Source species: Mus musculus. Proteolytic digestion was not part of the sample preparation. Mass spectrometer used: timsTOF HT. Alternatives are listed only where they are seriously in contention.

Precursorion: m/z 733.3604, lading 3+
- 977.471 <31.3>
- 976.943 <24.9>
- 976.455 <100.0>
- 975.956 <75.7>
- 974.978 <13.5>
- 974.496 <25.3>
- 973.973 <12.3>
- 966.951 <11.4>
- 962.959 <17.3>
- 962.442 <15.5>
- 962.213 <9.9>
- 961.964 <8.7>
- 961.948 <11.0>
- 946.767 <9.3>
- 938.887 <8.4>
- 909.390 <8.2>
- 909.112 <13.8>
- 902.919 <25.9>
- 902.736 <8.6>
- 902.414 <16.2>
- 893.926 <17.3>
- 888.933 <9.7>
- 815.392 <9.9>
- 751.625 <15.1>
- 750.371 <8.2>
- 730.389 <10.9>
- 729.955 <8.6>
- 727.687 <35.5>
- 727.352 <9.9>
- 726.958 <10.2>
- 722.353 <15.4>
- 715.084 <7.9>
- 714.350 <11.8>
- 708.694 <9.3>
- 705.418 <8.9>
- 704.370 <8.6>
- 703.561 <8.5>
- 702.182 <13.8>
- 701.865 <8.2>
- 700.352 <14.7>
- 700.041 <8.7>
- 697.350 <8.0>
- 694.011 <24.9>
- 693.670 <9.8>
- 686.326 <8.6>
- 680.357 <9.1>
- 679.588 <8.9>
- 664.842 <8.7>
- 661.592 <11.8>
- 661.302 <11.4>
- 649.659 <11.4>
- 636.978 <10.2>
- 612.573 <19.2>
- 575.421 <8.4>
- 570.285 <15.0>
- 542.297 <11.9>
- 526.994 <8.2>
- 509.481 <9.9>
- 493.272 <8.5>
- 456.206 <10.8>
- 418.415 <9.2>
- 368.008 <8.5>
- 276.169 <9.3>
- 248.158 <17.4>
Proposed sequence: GGHFGLKMRGSQAGGGMSSFKT, low, 60%
Precursor neutral mass: 2197.059 Da
Fragment matches: 248.16 y2; 973.97 y19^2; 649.66 y19^3; 714.35 y21^3; 456.21 b5; 815.39 b17^2; 902.41 b19^2; 975.96 b20^2; 680.36 b7-17; 893.93 b19-17^2; 966.95 b20-18^2; 727.35 precursor-18^3; 727.69 precursor-17^3; 902.92 b19^2 isotope; 976.46 b20^2 isotope